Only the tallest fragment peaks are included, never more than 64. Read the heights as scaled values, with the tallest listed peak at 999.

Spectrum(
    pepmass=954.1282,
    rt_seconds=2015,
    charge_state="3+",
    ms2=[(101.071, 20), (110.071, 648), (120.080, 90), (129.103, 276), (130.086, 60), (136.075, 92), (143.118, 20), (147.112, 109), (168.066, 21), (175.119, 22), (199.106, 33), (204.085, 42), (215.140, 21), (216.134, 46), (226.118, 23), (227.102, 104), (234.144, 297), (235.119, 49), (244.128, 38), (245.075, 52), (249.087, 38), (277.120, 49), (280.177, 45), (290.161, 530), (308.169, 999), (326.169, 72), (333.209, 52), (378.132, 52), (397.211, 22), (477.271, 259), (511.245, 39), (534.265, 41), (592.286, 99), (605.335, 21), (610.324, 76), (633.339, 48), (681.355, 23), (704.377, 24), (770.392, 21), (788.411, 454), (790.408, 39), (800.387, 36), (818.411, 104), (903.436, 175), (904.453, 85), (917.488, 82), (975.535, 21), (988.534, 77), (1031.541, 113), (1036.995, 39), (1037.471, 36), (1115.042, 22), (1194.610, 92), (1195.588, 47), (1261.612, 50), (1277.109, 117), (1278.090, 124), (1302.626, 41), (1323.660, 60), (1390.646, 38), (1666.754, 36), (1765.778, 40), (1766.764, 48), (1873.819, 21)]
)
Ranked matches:
1. GIHPEVANVASADEFEYKDPVDGSVSK (very high, 99%)
Modifications: none
Formula: C125H190N32O45
Bonds covered: 19 of 26
Assigned peaks: {"110.071": "imm(H)", "120.080": "imm(F)", "129.103": "y1-H2O", "130.086": "y1-NH3", "136.075": "imm(Y)", "143.118": "a2", "147.112": "y1", "199.106": "int(PE-CO)", "216.134": "y2-H2O", "227.102": "int(PE)", "234.144": "y2", "235.119": "int(HP)", "244.128": "int(KD)", "245.075": "int(DE)", "277.120": "int(EF)", "280.177": "a3", "290.161": "b3-H2O", "308.169": "b3", "326.169": "int(PEV)", "333.209": "y3", "397.211": "int(PEVA)", "477.271": "y5", "534.265": "b5", "592.286": "y6", "605.335": "a6", "633.339": "b6", "704.377": "b7", "770.392": "y8-H2O", "788.411": "y8", "800.387": "y14^2", "818.411": "b8", "903.436": "y9", "917.488": "b9", "988.534": "b10", "1031.541": "y10", "1036.995": "b19^2", "1194.610": "y11", "1261.612": "b13", "1277.109": "y24^2", "1323.660": "y12", "1390.646": "b14", "1666.754": "b16"}

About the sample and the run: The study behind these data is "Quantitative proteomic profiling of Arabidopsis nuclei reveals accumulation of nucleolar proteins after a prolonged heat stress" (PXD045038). Source species: Arabidopsis thaliana. enzyme=trypsin. Instrument: Q Exactive Plus.